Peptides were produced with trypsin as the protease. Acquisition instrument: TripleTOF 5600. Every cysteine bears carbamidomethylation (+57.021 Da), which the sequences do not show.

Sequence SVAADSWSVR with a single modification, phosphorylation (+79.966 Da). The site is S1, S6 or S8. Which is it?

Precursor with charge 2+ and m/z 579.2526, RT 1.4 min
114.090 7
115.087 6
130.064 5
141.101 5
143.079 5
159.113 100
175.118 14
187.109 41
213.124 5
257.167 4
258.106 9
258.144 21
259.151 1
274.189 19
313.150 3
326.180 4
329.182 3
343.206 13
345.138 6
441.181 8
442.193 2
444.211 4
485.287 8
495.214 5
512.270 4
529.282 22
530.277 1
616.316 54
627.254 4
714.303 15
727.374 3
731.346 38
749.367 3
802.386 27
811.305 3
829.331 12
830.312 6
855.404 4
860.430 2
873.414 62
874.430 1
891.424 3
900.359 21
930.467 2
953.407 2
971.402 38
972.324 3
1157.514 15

The assignment to S8 agrees with y3 at 441.181 and y4 at 627.254, while the assignment to S6 does not. It is S8, and not S1, that fits b2 at 187.109, y7 at 900.359 and y8 at 971.402. Assigned site S8: SVAADSWS[Phospho]VR.

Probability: 99%
Peak identities:
m/z 175.12: y1
m/z 274.19: y2
m/z 441.18: y3
m/z 627.25: y4
m/z 714.30: y5
m/z 829.33: y6
m/z 900.36: y7
m/z 971.40: y8
m/z 187.11: b2
m/z 258.14: b3
m/z 329.18: b4
m/z 444.21: b5
m/z 343.21: y3-H3PO4
m/z 529.28: y4-H3PO4
m/z 616.32: y5-H3PO4
m/z 731.35: y6-H3PO4
m/z 811.31: y6-H2O
m/z 802.39: y7-H3PO4
m/z 873.41: y8-H3PO4
m/z 953.41: y8-H2O
m/z 159.11: a2